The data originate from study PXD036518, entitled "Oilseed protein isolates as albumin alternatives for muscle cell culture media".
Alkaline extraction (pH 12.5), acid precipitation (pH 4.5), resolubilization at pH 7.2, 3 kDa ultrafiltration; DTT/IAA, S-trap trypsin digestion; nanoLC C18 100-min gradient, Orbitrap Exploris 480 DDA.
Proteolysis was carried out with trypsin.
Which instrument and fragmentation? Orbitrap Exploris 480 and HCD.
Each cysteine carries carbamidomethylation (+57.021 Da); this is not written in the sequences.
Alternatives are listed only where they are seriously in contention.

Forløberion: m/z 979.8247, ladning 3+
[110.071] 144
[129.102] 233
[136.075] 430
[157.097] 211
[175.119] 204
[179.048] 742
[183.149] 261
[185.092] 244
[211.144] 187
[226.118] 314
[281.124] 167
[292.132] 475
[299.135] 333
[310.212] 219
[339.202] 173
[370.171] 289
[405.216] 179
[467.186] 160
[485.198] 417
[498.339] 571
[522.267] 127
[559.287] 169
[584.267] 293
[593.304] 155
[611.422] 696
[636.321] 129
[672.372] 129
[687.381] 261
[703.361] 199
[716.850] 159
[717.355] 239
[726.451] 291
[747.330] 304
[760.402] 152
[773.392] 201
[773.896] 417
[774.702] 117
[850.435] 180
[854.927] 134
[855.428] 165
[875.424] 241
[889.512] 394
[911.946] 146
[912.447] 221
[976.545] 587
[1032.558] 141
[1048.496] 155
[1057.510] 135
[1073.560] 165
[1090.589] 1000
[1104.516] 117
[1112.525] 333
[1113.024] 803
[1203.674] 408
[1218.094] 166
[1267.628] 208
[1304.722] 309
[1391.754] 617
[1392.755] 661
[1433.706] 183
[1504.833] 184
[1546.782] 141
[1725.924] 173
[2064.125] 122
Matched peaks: {"179.048": "y1", "292.132": "y2", "405.216": "y3", "522.267": "b5", "593.304": "b6", "716.850": "b14^2", "773.392": "b15^2", "854.927": "b16^2", "911.946": "b17^2", "1048.496": "b20^2", "1112.525": "b21^2", "1057.510": "y19-NH3^2", "110.071": "immonium H", "136.075": "immonium Y", "717.355": "b14^2 isotope", "855.428": "b16^2 isotope", "912.447": "b17^2 isotope", "1113.024": "b21^2 isotope"}
Top hit: HGDVIAITAGSSHWIYNTGDQPLVIIC (0.90)
Modified residues: only the fixed ones | Elemental formula: C131H201N35O40S | Theoretical neutral mass: 2936.4491 Da | Precursor mass error: +1.1 ppm | Peptide ends: one end was not made by the enzyme